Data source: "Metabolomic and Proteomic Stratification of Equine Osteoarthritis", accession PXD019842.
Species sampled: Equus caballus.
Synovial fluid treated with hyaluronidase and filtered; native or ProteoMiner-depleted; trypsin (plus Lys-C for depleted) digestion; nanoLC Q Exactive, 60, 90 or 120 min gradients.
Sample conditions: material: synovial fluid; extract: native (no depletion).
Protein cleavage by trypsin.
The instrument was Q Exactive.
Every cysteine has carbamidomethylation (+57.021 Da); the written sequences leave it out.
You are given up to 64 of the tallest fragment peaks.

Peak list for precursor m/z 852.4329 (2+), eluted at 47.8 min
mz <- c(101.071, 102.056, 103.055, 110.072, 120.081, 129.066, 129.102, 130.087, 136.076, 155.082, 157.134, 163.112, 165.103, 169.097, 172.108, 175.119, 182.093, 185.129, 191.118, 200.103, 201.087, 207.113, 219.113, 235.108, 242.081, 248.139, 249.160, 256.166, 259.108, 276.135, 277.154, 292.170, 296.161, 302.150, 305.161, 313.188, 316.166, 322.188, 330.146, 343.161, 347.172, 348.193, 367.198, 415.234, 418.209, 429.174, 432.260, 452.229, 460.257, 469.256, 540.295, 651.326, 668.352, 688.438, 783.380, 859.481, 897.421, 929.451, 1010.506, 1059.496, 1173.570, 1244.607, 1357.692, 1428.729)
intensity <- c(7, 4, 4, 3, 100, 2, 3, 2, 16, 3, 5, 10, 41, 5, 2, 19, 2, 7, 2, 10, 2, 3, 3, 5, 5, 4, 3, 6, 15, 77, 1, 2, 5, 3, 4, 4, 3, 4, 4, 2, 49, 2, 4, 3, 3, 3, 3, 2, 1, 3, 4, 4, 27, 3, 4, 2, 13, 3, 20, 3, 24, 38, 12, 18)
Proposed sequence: FQAIAYLNDQAFFR
Confidence in the match: 0.99
Modified residues: none; Theoretical neutral mass: 1702.8467 Da; Backbone bonds with an ion: 12 of 13; From protein: Zinc-alpha-2-glycoprotein (AZGP1, A0A3Q2I8Y6); Position in protein: 72-85; Taxon: Equus caballus; Residues the ladder does not order: F1-Q2
Fragment ions:
  175.119 y1
  322.188 y2
  469.256 y3
  540.295 y4
  668.352 y5
  783.380 y6
  897.421 y7
  1010.506 y8
  1173.570 y9
  1244.607 y10
  1357.692 y11
  1428.729 y12
  276.135 b2
  347.172 b3
  460.257 b4
  305.161 y2-NH3
  452.229 y3-NH3
  651.326 y5-NH3
  259.108 b2-NH3
  330.146 b3-NH3
  248.139 a2
  432.260 a4
  157.134 int AI-CO
  172.108 int QA-CO
  185.129 int AI
  191.118 int AF-CO
  200.103 int QA
  207.113 int AY-CO
  219.113 int AF
  235.108 int AY
  249.160 int YL-CO
  256.166 int AIA
  277.154 int YL
  313.188 int QAI
  343.161 int LND
  348.193 int IAY
  429.174 int NDQA
  101.071 imm Q
  120.081 imm F
  136.076 imm Y